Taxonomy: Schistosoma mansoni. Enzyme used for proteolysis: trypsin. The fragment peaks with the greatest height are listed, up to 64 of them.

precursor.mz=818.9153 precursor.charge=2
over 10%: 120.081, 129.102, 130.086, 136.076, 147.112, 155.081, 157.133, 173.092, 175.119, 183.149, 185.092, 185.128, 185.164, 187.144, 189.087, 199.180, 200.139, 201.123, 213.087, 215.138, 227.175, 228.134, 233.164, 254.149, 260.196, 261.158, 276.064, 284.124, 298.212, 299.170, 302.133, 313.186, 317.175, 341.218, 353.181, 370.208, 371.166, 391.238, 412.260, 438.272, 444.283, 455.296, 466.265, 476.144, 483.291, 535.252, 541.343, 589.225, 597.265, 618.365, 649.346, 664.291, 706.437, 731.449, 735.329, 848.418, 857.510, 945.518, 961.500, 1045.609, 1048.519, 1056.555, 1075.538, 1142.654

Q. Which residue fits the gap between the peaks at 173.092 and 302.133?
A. Observed 129.041, residue mass 129.043, matched to glutamate (E).

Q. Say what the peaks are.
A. 147.112 -> y1 | 260.196 -> y2 | 535.252 -> y4 | 664.291 -> y5 | 735.329 -> y6 | 848.418 -> y7 | 961.500 -> y8 | 1075.538 -> y9 | 173.092 -> b2 | 302.133 -> b3 | 129.102 -> y1-H2O | 130.086 -> y1-NH3 | 155.081 -> b2-H2O | 284.124 -> b3-H2O | 298.212 -> internal LLA | 341.218 -> internal LNL | 476.144 -> internal AEC(+57.02)D | 120.081 -> immonium F

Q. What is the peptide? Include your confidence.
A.
- ATEFLNLLAEC(+57.02)DIK (confident)

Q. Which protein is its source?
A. Gynecophoral canal protein (A0A3Q0KVH0), residues 401 to 414; number of other genes with the same peptide: 1.